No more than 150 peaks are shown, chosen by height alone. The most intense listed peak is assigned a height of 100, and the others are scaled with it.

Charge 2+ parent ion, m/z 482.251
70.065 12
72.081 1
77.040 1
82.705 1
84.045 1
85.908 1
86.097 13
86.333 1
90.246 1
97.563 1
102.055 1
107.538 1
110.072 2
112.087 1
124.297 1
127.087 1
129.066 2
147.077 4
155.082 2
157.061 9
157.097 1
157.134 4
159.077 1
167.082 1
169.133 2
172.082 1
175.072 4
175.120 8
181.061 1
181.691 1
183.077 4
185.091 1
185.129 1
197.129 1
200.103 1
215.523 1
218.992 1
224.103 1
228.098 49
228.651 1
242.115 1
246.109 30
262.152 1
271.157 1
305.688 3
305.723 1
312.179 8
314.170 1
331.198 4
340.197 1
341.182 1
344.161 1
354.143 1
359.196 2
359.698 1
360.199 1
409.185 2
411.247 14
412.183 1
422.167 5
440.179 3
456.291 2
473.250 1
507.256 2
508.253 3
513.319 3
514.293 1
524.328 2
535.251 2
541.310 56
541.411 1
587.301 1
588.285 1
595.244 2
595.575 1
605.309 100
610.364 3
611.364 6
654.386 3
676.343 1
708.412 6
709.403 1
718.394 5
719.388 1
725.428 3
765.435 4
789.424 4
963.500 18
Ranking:
* SSALPVM[+15.9949]SR [0.99]
Mods: oxidation on M7
Elemental formula: C39H70N12O14S
Monoisotopic mass: 962.4855 Da
Bonds covered: 7 of 8
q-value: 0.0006
Protein match: Limb region 1 protein homolog (LMBR1, Q8WVP7)
Residues whose order the peaks leave open: none
Assigned peaks:
70.065  P immonium
72.081  V immonium
86.097  L/I immonium
112.087  R-17 immonium
147.077  a2
157.061  b2-18
157.134  internal-AL-28
159.077  internal-SA
169.133  internal-PV-28
175.072  b2
175.120  y1
185.129  internal-AL
197.129  internal-PV
228.098  b3-18
246.109  b3
262.152  y2
331.198  a4
341.182  b4-18
359.196  b4
409.185  y3
473.250  precursor-18(2+)
508.253  y4
541.310  y5-64
587.301  y5-18
588.285  y5-17
605.309  y5
718.394  y6
725.428  y7-64
789.424  y7
963.500  precursor

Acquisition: Taxon: Homo sapiens. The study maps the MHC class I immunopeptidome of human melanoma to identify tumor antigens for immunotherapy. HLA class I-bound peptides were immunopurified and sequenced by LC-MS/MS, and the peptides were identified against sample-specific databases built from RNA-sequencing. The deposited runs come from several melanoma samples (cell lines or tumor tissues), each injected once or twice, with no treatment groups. The sample: extract: MHC class I immunoprecipitated peptides. The analysis was done without digesting the sample with a protease. MS instrument: orbitrap.